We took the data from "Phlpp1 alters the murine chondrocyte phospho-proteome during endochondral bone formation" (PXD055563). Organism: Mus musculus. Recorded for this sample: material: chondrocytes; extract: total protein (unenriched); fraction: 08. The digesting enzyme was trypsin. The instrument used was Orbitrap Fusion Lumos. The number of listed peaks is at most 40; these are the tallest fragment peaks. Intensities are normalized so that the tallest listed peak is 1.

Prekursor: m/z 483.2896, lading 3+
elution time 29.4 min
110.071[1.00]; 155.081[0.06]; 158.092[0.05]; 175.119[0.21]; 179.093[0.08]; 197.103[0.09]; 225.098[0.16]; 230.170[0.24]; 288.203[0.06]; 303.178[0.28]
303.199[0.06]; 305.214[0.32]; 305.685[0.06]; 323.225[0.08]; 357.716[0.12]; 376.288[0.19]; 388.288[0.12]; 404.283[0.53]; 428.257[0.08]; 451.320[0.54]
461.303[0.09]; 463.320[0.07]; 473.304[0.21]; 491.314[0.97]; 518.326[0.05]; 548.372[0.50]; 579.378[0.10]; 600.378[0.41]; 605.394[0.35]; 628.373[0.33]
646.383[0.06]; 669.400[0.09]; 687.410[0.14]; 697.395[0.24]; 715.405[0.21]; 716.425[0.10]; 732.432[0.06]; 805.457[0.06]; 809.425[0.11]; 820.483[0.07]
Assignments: {"imm H": 110.071, "b2": 491.314, "y1": 451.320, "b1": 404.283, "y2": 548.372, "a3": 600.378, "y3": 605.394, "b3": 628.373, "tag ion": 305.214, "b4-H2O": 697.395, "b2-H2O": 473.304, "b4": 715.405, "a1": 376.288, "int(SH)": 225.098, "a4": 687.410, "y4-NH3": 716.425, "int(SH-CO)": 197.103, "y5": 820.483, "a2": 463.320, "b3-H2O++": 305.685, "y3++": 303.199, "int(GP)": 155.081}
Proposed peptides:
#1 (+304.21)-VSHSQGPK(+304.21), probability 0.99
Mods: a TMTpro tag on the N-terminus and a TMTpro tag on K8
Molecular formula: C51[13C]14H108N14[15N]4O18
Matched intensity: 77%
Protein: General transcription factor 3C polypeptide 1 (Gtf3c1, Q8K284)
Organism: Mus musculus
Residues whose order the peaks leave open: none